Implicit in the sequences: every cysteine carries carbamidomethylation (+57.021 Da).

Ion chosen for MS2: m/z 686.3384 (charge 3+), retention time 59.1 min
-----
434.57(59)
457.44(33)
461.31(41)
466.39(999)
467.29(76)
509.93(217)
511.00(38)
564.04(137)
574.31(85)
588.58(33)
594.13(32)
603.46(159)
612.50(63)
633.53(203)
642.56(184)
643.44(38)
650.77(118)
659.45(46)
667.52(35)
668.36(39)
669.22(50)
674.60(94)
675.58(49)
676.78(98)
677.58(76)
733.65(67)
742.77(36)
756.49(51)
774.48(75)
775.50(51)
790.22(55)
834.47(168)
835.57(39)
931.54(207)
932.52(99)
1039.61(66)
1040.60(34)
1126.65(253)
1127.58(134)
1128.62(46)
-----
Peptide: SPFEIISPPASPPEM[+15.9949]TGQR
Confidence: 0.90
Alternative assignments: none close
Mods: oxidation on M15
Formula: C90H141N23O30S
Calculated monoisotopic mass: 2055.9935 Da
Error: -0.1 ppm
Share of listed intensity explained: 76%
Bond coverage: 5 of 18
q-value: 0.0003
Source protein: Microtubule-associated protein 1A (Map1a, Q9QYR6)
Taxon: Mus musculus
Measured neutral mass: 2055.993 Da
Order not fixed by the main ion series: S1-I5, I6-S7, P8-A10, P13-R19
Ion assignments:
466.39,y8 2+
509.93,y9 2+
564.04,b11 2+
574.31,b5
603.46,b12-H2O 2+
612.50,b12 2+
633.53,y12-H2O 2+
642.56,y12 2+
659.45,a6
676.78,y13-H2O 2+
756.49,b7-H2O
774.48,b7
834.47,y7
835.57,y7 iso1
931.54,y8
932.52,y8 iso1
1039.61,b10
1040.60,b10 iso1
1126.65,b11
1127.58,b11 iso1

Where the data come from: The sample was taken from Mus musculus. Sample details: run type: fraction series; material: brain; extract: whole proteome, in-gel tryptic digest; fraction: 1. Proteolysis: trypsin. Fragment spectra were generated by CID and measured on LTQ Orbitrap. Expect fragment mass errors of up to 0.5 m/z.